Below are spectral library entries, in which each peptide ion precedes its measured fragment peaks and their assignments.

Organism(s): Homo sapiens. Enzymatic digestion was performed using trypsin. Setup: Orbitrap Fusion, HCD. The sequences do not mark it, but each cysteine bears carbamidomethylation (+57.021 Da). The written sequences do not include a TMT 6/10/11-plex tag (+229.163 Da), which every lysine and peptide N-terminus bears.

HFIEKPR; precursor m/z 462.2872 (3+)
120.080 218 immonium F
136.075 188
158.092 99 y1-NH3
173.150 52
175.119 279 y1
175.156 68
176.159 83
180.076 93
184.117 58 b1++
188.159 73
226.119 47
226.258 67
230.170 999 tag ion
248.180 99
255.145 172 y2-NH3
257.652 44 b2++
272.168 151 y2
289.160 50
300.197 74
315.220 135 y3++
339.233 79 a1
367.228 323 b1
376.275 196
400.770 48
402.217 238
451.620 88
455.315 57
459.314 81
469.286 49
485.255 59
487.312 91
503.266 108
504.263 87
509.819 109 y6++
514.295 206 b2
515.304 71
530.352 92
537.287 71
543.346 94
557.345 150 b5++
565.279 269
578.347 120
598.361 52
598.867 57
605.849 104
606.359 45
613.865 99
614.364 387
614.867 422
627.374 56 b3
641.379 49
741.445 57 y4-NH3
756.426 126 b4
758.463 56 y4
871.559 78 y5
999.562 44
1001.592 53 y6-NH3
1018.620 196 y6
1068.598 50
1070.582 100
1071.605 69
1072.590 95
1074.623 55
1076.609 68
Confidence: secure, 99%

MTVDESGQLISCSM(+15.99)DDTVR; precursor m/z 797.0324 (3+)
133.043 187 immonium C(cam)
136.076 143
145.060 405
158.092 141 y1-NH3
162.087 210
175.118 867 y1
186.087 446
197.128 123
199.180 160
201.123 125
217.081 138
226.260 317
230.169 465 tag ion
245.076 213
248.068 131
254.150 137
273.118 259 internal-SGQ
274.187 200 y2
314.097 189
361.209 156 b1
375.234 788 y3
376.274 179
437.711 204
446.719 137
462.256 272 b2
474.222 144
478.248 129
490.260 664 y4
561.323 404 b3
577.319 372
605.287 280 y5
628.347 256
676.354 936 b4
677.348 249
692.346 366
736.334 165
757.385 124
764.432 123
775.348 261
805.394 880 b5
821.388 468
823.362 310
839.358 146 y7
892.423 503 b6
908.424 250
935.391 253 y8-CH4SO
949.447 402 b7
965.447 180
966.472 268
979.410 149
983.384 264
1022.415 999 y9-CH4SO
1029.509 324
1049.501 310
1050.521 144
1065.501 161
1070.423 954
1077.505 931 b8
1086.405 369 y9
1093.495 499
1135.510 440
1183.510 460
1190.592 258 b9
1199.496 171 y10
Confidence: probable, 95%

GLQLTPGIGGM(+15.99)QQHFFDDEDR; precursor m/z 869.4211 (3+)
120.080 142 immonium F
136.075 216
155.081 218 internal-PG
158.093 100 y1-NH3
175.119 744 y1
188.160 65
212.103 78
226.253 93
226.285 130
230.170 889 tag ion
240.171 79
248.180 226
249.097 85
268.165 62 internal-PGI
273.212 81
285.135 83 internal-HF
287.191 312 b1
290.146 258 y2
301.206 184
354.214 80
371.738 96
372.281 347 a2
376.276 241
400.275 493 b2
417.301 75
419.188 366 y3
464.269 186
490.830 121
500.341 83 a3
528.333 764 b3
534.203 289
540.724 77 y8++
544.368 141
548.344 98
613.427 155 a4
635.322 185
641.417 647 b4
649.238 155 y5
655.357 218
698.447 199
714.475 165 a5
718.910 111
724.446 120
742.465 999 b5
754.426 63
796.310 465 y6
797.471 110
855.432 75
896.539 353 b7
943.376 510 y7
981.633 99 a8
984.471 62
1009.626 156 b8
1054.443 85
1080.435 416 y8
1123.668 114 b10
1191.467 129 y9-NH3
1208.511 106
1337.554 278
1436.797 81
1533.641 151 y13-CH4SO
1579.726 117
1800.762 124
1801.809 94
Confidence: secure, 99%